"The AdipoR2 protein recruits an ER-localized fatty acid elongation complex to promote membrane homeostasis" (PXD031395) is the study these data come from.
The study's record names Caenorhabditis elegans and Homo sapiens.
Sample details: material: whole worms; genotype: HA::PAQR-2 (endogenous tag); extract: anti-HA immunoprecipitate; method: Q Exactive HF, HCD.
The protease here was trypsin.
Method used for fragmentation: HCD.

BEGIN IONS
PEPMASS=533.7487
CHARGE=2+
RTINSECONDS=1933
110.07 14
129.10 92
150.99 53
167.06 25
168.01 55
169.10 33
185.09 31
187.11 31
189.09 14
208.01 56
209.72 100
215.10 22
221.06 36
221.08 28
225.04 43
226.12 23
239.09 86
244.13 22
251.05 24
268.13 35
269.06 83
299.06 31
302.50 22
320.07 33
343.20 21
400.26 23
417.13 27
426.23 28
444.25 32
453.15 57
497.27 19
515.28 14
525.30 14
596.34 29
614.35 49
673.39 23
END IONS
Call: VDKTVAPSTC(mmts) - 0.99
Modifications: methylthio (MMTS) blocking on C10; Calculated monoisotopic mass: 1065.4835 Da; Mass error: -0.6 ppm; Matched intensity: 35%; Bonds covered: 6 of 9; Order taken from the database: V1-D2, V5-A6, P7-S8
Fragment matches:
mz,ion
168.01,y1
269.06,y2
453.15,y4
215.10,b2
343.20,b3
444.25,b4
614.35,b6
251.05,y2-H2O
426.23,b4-H2O
525.30,b5-H2O
596.34,b6-H2O
187.11,a2
400.26,int KTVA